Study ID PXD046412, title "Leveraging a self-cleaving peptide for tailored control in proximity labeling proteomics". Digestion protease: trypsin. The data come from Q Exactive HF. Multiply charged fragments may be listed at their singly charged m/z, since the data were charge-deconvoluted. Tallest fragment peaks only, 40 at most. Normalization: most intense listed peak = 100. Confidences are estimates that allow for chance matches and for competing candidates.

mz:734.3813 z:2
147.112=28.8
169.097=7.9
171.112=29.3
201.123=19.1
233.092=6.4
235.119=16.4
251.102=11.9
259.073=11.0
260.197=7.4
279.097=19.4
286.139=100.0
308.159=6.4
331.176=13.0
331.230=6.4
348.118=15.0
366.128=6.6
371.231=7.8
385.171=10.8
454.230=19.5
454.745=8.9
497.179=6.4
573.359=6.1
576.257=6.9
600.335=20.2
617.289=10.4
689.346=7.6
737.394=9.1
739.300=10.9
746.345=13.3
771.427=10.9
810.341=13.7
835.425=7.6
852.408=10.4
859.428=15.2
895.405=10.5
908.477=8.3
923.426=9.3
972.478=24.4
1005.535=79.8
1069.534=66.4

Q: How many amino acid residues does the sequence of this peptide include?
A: 13 residues in total.

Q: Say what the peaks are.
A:
147.112  y1
171.112  b2
235.119  internal-PH
260.197  y2
286.139  b3
331.230  y3
497.179  internal-PHM[Oxidation]D
573.359  y5
771.427  y7-CH4SO
835.425  y7
895.405  b8
908.477  y8-CH4SO
972.478  y8
1005.535  y9-CH4SO
1069.534  y9

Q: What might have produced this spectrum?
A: AVDIPHM[Oxidation]DIEALK [confident]

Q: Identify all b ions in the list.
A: b2, b3 and b8.